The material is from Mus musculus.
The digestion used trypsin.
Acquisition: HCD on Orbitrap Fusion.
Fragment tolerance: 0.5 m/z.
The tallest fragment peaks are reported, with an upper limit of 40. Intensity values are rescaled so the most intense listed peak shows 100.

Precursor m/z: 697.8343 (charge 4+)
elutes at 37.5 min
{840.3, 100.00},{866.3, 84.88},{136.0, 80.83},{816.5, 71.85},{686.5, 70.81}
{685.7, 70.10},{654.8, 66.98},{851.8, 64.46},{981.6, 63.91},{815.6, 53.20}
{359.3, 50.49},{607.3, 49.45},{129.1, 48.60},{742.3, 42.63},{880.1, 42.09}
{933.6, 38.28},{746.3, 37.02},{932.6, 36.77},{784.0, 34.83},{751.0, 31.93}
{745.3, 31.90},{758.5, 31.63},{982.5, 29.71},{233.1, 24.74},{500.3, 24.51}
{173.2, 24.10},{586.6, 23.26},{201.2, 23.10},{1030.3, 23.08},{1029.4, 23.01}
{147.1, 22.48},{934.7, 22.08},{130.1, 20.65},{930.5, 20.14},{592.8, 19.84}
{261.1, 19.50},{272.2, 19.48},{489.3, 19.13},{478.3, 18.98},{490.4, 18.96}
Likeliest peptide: RTGYESGDYEM[Oxidation]LGEGLGVKETPQQK (confident, 99%)
Modifications: oxidation on M11 | Explained intensity: 32% | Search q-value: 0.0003 | Taxon: Mus musculus | Neutral mass: 2787.308 Da
Matched peaks: [(866.3, "b(8)"), (136.0, "immonium Y"), (685.7, "y(13)²⁺"), (607.3, "b(5)"), (129.1, "a(1) or y(1)-H2O"), (742.3, "y(14)²⁺"), (500.3, "y(4)"), (1030.3, "b(19)²⁺"), (1029.4, "b(9)"), (147.1, "y(1)"), (592.8, "y(11)²⁺"), (478.3, "b(4)")]